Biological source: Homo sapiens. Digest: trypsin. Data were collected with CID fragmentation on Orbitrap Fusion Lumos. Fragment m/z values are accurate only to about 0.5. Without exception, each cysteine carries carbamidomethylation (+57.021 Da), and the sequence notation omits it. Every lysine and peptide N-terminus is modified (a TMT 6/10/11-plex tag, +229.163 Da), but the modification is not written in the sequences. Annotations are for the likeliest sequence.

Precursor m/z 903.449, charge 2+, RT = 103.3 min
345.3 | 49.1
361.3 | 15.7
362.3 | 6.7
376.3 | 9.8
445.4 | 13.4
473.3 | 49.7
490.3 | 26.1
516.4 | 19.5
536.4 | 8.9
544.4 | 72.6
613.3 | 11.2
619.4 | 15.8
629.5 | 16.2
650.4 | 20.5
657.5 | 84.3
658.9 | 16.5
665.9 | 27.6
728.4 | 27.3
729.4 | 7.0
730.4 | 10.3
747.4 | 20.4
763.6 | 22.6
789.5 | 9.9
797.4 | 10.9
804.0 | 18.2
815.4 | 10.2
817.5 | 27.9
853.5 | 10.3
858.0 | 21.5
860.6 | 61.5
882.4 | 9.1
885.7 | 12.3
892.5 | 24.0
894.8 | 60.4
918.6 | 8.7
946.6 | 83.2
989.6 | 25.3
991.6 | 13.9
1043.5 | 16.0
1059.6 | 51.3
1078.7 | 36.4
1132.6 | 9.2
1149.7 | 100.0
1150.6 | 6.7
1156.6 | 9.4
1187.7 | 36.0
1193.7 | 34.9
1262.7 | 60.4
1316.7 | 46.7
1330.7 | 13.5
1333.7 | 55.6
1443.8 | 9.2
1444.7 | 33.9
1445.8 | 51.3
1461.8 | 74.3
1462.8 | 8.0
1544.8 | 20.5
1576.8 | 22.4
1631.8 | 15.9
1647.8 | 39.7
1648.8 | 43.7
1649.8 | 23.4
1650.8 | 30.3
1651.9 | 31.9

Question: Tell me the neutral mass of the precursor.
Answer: The calculation (m/z − 1.00728) × 2 returns 1804.883 Da.

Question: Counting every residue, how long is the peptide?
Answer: Residues: 13.

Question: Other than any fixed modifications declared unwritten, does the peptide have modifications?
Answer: None.

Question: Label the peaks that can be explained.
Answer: 361.3 [y3], 490.3 [y4], 619.4 [y5], 747.4 [y6], 860.6 [y7], 989.6 [y8], 1149.7 [y9], 1262.7 [y10], 1333.7 [y11], 1461.8 [y12], 345.3 [b1], 473.3 [b2], 544.4 [b3], 657.5 [b4], 817.5 [b5], 946.6 [b6], 1059.6 [b7], 1187.7 [b8], 1316.7 [b9], 1445.8 [b10], 1544.8 [b11], 1631.8 [b12], 730.4 [y6-NH3], 1132.6 [y9-NH3], 1443.8 [y12-H2O], 445.4 [a2], 516.4 [a3], 629.5 [a4], 789.5 [a5], 894.8 [prec-H2O²⁺], 1150.6 [y9 iso1], 1462.8 [y12 iso1]

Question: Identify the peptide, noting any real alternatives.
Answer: DQAICELQEEVSR
Posterior probability: 0.99
Other contenders: none close